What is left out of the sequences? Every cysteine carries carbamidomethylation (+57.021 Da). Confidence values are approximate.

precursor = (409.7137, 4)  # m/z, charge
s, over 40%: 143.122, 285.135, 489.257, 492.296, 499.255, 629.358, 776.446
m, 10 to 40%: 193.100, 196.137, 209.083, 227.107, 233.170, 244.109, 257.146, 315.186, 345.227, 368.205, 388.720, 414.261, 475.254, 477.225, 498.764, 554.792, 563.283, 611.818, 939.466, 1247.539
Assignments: 345.23 y3 | 492.30 y4 | 629.36 y5 | 315.19 y5²⁺ | 388.72 y6²⁺ | 939.47 y7 | 498.76 y8²⁺ | 563.28 y9²⁺ | 611.82 y10²⁺ | 489.26 y12³⁺ | 143.12 a2
Assignment: GIKDPEGYFHFIGR [very strong]
Modifications: none; Precursor mass error: +3.2 ppm; Bonds covered: 9 of 13; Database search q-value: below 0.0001; Source protein: Acyl-coenzyme A synthetase ACSM2, mitochondrial (Acsm2, Q8K0L3); Position in protein: 449-462; Neutral mass: 1634.826 Da; Stretches of unproven order: G1-I2, K3-D4, I12-R14

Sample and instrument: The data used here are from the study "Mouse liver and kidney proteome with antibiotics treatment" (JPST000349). The biological source of the sample is Mus musculus. Conditions of this sample: material: kidney. Protein digestion was performed with trypsin. Measurements were performed with TripleTOF 5600 as the instrument.